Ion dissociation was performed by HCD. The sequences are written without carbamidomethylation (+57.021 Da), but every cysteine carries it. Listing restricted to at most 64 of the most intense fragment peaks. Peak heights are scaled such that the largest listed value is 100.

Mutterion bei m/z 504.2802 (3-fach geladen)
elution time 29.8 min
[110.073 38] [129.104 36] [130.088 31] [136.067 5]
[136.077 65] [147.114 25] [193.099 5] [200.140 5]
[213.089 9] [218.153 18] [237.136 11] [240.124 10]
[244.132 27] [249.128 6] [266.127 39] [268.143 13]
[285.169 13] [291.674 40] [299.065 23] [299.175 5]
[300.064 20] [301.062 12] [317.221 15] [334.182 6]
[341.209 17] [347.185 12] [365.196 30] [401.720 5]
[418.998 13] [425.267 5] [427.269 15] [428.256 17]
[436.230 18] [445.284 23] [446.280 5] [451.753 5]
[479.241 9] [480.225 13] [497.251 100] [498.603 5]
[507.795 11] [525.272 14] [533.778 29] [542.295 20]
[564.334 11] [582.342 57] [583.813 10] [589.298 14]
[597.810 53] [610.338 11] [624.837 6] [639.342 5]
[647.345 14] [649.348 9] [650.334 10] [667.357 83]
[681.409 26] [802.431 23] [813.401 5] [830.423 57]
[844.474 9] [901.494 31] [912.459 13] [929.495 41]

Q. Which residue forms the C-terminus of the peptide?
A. That is lysine (K).

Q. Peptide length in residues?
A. It contains 13 residues.

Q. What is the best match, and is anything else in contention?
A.
1. QRPDIGYVHQVAK | almost certain

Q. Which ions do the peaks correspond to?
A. {"147.11": "y1", "218.15": "y2", "317.22": "y3", "445.28": "y4", "582.34": "y5", "291.67": "y5++", "681.41": "y6", "341.21": "y6++", "844.47": "y7", "901.49": "y8", "507.80": "y9++", "285.17": "b2", "497.25": "b4", "249.13": "b4++", "610.34": "b5", "667.36": "b6", "334.18": "b6++", "830.42": "b7", "929.50": "b8", "533.78": "b9++", "597.81": "b10++", "647.35": "b11++", "129.10": "y1-H2O", "130.09": "y1-NH3", "200.14": "y2-H2O", "427.27": "y4-H2O", "428.26": "y4-NH3", "268.14": "b2-NH3", "365.20": "b3-NH3", "479.24": "b4-H2O", "480.23": "b4-NH3", "240.12": "b4-H2O++", "649.35": "b6-H2O", "650.33": "b6-NH3", "813.40": "b7-NH3", "912.46": "b8-NH3", "525.27": "b9-NH3++", "589.30": "b10-NH3++", "802.43": "a7", "498.60": "p-NH3+++", "213.09": "int PD", "237.14": "int VH", "266.13": "int HQ", "299.18": "int QVA", "110.07": "immonium H", "136.08": "immonium Y"}

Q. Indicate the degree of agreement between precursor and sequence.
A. The calculated m/z comes out at 504.2757, for an error of +9.0 ppm.

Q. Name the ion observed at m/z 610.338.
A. Ion b5 is the peak at m/z 610.338: the first 5 residues (QRPDI), charge 1+.

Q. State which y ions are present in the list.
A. y1, y2, y3, y4, y5, y6, y7, y8 and y9.

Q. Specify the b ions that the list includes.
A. b2, b4, b5, b6, b7, b8, b9, b10 and b11.